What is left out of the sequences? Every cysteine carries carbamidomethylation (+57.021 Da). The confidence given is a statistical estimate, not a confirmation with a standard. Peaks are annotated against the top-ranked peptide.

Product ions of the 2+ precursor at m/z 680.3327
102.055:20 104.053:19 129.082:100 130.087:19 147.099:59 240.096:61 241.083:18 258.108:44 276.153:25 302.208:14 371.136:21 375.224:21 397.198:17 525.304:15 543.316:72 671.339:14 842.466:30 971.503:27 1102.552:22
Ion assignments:
- 276.153: y2 +EK
- 375.224: y3 +V
- 543.316: y5 +PA
- 842.466: y8 +GNK
- 971.503: y9 +E
- 1102.552: y10 +M
- 258.108: b2 +EQ
- 130.087: y1-NH3
- 525.304: y5-H2O
- 240.096: b2-H2O
- 241.083: b2-NH3
- 371.136: b3-H2O
- 102.055: a1
- 671.339: precursor-H2O++
- 104.053: imm. M
Top hit: EQMEGNKPAVEK
Chance of being right: 0.99
PTMs: none
Chemical formula: C56H94N16O21S
Calculated mass: 1358.6500 Da
Error: +0.6 ppm
Intensity explained: 69%
Bond coverage: 6 of 11
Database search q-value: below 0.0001
From protein: Methionine--tRNA ligase (metG, P67580)
Protein's organism: Streptococcus pneumoniae
Residues whose order the peaks leave open: E1-Q2, G5-K7, P8-A9, E11-K12

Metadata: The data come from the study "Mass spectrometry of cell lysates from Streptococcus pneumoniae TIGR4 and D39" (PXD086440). Species listed for the study: Streptococcus pneumoniae TIGR4 and Streptococcus pneumoniae D39. Proteolysis: trypsin. Spectra were acquired on Q Exactive HF.